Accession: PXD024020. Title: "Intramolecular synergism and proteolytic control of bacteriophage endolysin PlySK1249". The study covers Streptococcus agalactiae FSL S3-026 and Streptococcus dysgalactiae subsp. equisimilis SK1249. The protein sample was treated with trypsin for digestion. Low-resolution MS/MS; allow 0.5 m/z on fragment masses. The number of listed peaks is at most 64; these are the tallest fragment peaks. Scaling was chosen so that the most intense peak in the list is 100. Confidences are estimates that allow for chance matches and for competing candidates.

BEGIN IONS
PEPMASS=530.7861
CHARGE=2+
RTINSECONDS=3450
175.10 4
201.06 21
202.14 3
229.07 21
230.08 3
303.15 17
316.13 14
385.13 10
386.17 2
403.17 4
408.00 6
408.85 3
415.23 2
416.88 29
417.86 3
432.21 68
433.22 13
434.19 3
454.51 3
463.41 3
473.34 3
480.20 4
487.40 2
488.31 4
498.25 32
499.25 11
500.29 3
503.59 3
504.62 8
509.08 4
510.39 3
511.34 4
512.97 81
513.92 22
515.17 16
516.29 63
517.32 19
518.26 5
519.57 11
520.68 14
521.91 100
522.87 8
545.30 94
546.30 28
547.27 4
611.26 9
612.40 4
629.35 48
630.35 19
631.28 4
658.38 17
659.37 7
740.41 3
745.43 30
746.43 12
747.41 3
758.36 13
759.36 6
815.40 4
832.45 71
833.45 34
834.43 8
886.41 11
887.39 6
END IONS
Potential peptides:
* DLSSLIEQR | 0.99
Monoisotopic mass: 1059.5560 Da
Matched intensity: 79%
Cleavages seen: 8 of 8
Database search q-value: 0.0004
Neutral mass: 1059.558 Da
Order not fixed by the main ion series: none
Peak labels: 175.10: y1 | 201.06: a2 | 229.07: b2 | 303.15: y2 | 316.13: b3 | 385.13: b4-H2O | 386.17: b4-H2O isotope | 403.17: b4 | 415.23: y3-NH3 | 416.88: y7++ | 432.21: y3 | 433.22: y3 isotope | 473.34: y8++ | 488.31: a5 | 498.25: b5-H2O | 499.25: b5-H2O isotope | 516.29: b5 | 517.32: b5 isotope | 521.91: precursor-H2O++ | 545.30: y4 | 546.30: y4 isotope | 611.26: b6-H2O | 612.40: b6-H2O isotope | 629.35: b6 | 630.35: b6 isotope | 658.38: y5 | 659.37: y5 isotope | 740.41: b7-H2O | 745.43: y6 | 746.43: y6 isotope | 758.36: b7 | 759.36: b7 isotope | 815.40: y7-NH3 | 832.45: y7 | 833.45: y7 isotope | 886.41: b8 | 887.39: b8 isotope